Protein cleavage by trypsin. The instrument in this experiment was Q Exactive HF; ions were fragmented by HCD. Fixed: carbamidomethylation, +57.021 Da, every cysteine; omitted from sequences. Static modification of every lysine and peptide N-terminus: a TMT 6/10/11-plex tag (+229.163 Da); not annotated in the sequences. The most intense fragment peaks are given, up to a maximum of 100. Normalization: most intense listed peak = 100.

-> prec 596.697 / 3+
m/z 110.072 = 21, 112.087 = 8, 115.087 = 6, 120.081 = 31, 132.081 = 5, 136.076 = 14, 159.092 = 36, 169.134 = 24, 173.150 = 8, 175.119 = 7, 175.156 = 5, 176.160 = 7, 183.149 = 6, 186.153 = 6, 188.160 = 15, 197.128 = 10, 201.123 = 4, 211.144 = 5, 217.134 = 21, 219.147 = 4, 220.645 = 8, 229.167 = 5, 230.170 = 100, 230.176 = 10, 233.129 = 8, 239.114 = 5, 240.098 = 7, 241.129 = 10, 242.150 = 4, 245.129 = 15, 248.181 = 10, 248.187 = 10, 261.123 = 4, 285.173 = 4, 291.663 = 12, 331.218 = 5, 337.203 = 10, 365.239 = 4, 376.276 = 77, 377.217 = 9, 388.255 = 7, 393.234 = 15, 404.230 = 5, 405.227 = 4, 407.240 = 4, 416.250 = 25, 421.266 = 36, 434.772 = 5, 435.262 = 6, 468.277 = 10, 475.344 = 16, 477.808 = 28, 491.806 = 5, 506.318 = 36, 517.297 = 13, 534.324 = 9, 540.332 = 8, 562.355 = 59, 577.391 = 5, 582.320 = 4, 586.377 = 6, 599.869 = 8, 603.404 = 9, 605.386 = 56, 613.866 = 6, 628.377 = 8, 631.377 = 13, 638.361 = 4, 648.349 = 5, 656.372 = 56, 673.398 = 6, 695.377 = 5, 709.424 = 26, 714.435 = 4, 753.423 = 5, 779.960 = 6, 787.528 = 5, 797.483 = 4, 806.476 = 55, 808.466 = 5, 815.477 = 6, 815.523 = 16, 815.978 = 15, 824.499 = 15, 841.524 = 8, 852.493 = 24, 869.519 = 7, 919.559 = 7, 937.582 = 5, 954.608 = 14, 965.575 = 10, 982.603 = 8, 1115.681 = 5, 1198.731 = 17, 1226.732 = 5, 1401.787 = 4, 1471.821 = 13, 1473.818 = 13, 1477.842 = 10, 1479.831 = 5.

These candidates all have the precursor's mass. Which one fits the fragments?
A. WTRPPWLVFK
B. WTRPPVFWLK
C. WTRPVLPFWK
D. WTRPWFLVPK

Answer: C (WTRPVLPFWK). In terms of matched b and y ions, the counts are 6 for A, 6 for B, 17 for C and 6 for D.

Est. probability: 0.99
Interpreted peaks: 112.087 (Imm-R-NH3) | 120.081 (Imm-F) | 159.092 (Imm-W) | 230.170 (cleaved tag) | 337.203 (b3++) | 376.276 (y1) | 377.217 (b4-NH3++) | 388.255 (a1) | 416.250 (b1) | 435.262 (b5++) | 491.806 (b6++) | 517.297 (b2) | 540.332 (b7++) | 562.355 (y2) | 613.866 (b8++) | 656.372 (b3-NH3) | 673.398 (b3) | 709.424 (y3) | 753.423 (b4-NH3) | 806.476 (y4) | 841.524 (a5) | 852.493 (b5-NH3) | 869.519 (b5) | 919.559 (y5) | 954.608 (a6) | 965.575 (b6-NH3) | 982.603 (b6) | 1115.681 (y7) | 1198.731 (a8) | 1226.732 (b8)